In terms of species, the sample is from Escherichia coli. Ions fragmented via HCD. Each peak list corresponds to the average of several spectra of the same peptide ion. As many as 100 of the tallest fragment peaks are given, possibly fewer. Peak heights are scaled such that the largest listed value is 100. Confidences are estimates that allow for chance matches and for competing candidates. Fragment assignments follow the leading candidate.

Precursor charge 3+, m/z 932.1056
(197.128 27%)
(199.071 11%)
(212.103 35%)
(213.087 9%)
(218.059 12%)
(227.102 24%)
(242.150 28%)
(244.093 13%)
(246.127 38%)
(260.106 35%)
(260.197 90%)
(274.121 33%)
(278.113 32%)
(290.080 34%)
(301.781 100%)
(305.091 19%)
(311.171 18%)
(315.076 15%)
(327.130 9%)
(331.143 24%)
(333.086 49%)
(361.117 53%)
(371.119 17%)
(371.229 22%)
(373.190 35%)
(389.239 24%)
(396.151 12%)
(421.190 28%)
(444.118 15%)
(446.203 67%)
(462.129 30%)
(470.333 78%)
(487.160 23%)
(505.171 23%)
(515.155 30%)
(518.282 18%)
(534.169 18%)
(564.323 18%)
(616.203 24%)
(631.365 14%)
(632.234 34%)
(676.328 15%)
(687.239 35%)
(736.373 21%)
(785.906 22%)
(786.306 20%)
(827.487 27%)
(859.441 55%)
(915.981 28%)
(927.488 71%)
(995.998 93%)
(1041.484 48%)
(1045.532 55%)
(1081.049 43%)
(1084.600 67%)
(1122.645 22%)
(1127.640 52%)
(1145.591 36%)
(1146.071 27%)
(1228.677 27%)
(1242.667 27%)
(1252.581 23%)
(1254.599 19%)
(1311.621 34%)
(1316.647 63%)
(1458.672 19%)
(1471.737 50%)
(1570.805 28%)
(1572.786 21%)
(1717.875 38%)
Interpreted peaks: y17(2+) (995.998) | y2 (260.197) | y18(2+) (1045.532) | y15(2+) (859.441) | internal C[Carbamidomethyl]EA (361.117) | y10 (1127.640) | y13 (1471.737) | internal N[Deamidated]GC[Carbamidomethyl] (333.086) | y19(2+) (1081.049) | internal C[Carbamidomethyl]I-CO (246.127) | y15 (1717.875) | internal VC[Carbamidomethyl]I (373.190) | b7-H2O (687.239) | internal VC[Carbamidomethyl] (260.106) | y23(2+) (1311.621) | internal C[Carbamidomethyl]E (290.080) | internal C[Carbamidomethyl]I (274.121) | internal N[Deamidated]GC[Carbamidomethyl]E (462.129) | internal C[Carbamidomethyl]IF (421.190) | y16(2+) (915.981) | y14 (1570.805) | y11 (1242.667) | internal PV (197.128) | y7 (827.487) | y3 (389.239) | b6-H2O (616.203) | internal AVC[Carbamidomethyl] (331.143) | b5 (505.171) | b5-H2O (487.160) | y3-H2O (371.229) | y14(2+) (785.906) | y13(2+) (736.373) | b8-H2O (786.306) | y10(2+) (564.323) | y4 (518.282) | y5 (631.365) | internal AN[Deamidated]G (244.093) | internal GC[Carbamidomethyl] (218.059) | b4-H2O (327.130)
Matches:
#1 TAN[Deamidated]GC[Carbamidomethyl]EAVC[Carbamidomethyl]IFVNDDGSRPVLEELK, near certain
Chemical formula: C117H188N32O43S2; Calculated monoisotopic mass: 2793.2949 Da; Share of listed intensity explained: 56%; Order not shown by the fragments: T1-A2, N3-C5, N13-D14, G16-R18, P19-V20, L24-K25